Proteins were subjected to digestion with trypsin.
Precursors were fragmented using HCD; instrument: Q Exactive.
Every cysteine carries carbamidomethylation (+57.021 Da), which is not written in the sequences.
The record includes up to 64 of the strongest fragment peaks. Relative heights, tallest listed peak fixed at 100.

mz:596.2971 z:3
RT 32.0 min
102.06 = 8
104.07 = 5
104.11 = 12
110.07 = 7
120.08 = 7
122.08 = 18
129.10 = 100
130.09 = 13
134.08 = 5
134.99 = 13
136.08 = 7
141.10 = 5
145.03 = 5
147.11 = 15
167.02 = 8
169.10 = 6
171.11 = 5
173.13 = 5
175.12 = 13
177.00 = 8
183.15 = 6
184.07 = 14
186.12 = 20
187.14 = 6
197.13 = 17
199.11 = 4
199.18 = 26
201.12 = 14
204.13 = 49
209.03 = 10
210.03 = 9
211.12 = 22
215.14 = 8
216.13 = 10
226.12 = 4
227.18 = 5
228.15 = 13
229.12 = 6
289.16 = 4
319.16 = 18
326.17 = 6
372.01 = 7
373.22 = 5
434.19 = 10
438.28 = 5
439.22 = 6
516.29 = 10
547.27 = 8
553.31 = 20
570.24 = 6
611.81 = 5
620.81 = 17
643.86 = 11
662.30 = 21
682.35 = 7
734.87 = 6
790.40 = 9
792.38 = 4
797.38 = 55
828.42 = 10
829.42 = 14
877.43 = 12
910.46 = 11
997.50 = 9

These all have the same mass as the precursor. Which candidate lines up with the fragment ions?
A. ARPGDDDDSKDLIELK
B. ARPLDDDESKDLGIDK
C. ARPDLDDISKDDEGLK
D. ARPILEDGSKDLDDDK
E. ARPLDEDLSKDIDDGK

The answer is E.

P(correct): 0.99
Peak labels: y1 at 147.11; y2 at 204.13; y3 at 319.16; y4 at 434.19; y5 at 547.27; y6 at 662.30; y7 at 790.40; y8 at 877.43; y8^2+ at 439.22; b2 at 228.15; b4 at 438.28; b5 at 553.31; b6 at 682.35; b7 at 797.38; b8 at 910.46; b9 at 997.50; b11^2+ at 620.81; b13^2+ at 734.87; b14^2+ at 792.38; y1-18 at 129.10; y1-17 at 130.09; y2-18 at 186.12; b2-17 at 211.12; b11-18^2+ at 611.81; internal-LS-28 at 173.13; internal-LS at 201.12; internal-SK at 216.13; internal-LD at 229.12; internal-PLD at 326.17; internal-PLDED at 570.24; Imm-E at 102.06